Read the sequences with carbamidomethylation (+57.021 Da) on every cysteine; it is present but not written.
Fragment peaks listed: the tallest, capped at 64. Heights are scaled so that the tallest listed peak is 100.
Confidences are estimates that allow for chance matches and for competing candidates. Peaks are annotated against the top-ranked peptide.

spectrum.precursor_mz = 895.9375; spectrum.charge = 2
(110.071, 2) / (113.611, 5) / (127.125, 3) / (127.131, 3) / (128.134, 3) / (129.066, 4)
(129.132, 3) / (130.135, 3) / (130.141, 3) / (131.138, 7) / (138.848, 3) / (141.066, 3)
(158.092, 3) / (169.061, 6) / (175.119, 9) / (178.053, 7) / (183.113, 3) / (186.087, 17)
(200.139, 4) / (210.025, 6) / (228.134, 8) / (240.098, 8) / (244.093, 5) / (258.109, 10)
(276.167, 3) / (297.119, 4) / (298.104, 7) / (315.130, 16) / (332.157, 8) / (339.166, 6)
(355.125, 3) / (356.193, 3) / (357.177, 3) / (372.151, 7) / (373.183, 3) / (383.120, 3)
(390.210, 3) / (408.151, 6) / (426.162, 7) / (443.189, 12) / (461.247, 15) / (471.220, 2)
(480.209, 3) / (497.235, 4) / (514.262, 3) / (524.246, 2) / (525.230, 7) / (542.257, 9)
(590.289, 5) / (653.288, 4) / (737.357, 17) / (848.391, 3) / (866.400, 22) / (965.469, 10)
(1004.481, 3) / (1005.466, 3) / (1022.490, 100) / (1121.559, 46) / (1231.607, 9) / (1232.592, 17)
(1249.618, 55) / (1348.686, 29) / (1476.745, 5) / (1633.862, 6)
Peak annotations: 175.119 y1 +R; 276.167 y2 +T; 390.210 y3 +N; 461.247 y4 +A; 590.289 y5 +E; 737.357 y6 +F; 866.400 y7 +E; 965.469 y8 +V; 1022.490 y9 +G; 1121.559 y10 +V; 1249.618 y11 +Q; 1348.686 y12 +V; 1476.745 y13 +Q; 186.087 b2 +AN; 315.130 b3 +E; 443.189 b4 +Q; 542.257 b5 +V; 373.183 y3-NH3; 848.391 y7-H2O; 1004.481 y9-H2O; 1005.466 y9-NH3; 1231.607 y11-H2O; 1232.592 y11-NH3; 169.061 b2-NH3; 297.119 b3-H2O; 298.104 b3-NH3; 426.162 b4-NH3; 524.246 b5-H2O; 525.230 b5-NH3; 653.288 b6-NH3; 158.092 a2; 514.262 a5; 200.139 int QV-CO; 228.134 int QV; 240.098 int EQ-H2O; 244.093 int NE; 258.109 int EQ; 339.166 int EQV-H2O; 356.193 int QVQ; 357.177 int EQV; 372.151 int NEQ; 471.220 int NEQV
Best match: ANEQVQVGVEFEANTR
Estimated confidence: confident
Next best: none
Monoisotopic mass: 1789.8595 Da
Backbone bonds with an ion: 14 of 15
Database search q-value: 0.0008
Protein: Mitochondrial import receptor subunit TOM40B (Tomm40l, Q9CZR3)
Location: 225-240
Measured neutral mass: 1789.860 Da
Residues the ladder does not order: A1-N2

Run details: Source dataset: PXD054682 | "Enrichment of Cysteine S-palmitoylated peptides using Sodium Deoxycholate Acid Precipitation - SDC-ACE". Organisms in this study: Acyrthosiphon pisum and Mus musculus. Sample conditions: material: tissue membrane protein fraction (pooled TMT mix of six tissues); tmt channels: kidney, heart, brain, liver, brown adipose tissue, white adipose tissue (2 replicates each), tissue mixture; extract: SDC-ACE enriched de-palmitoylated peptides; method: TMTpro labelling, high pH RP fractionation, Orbitrap Exploris 480, HCD; fraction: high pH fraction 02. Enzyme: trypsin. Fragmented by HCD.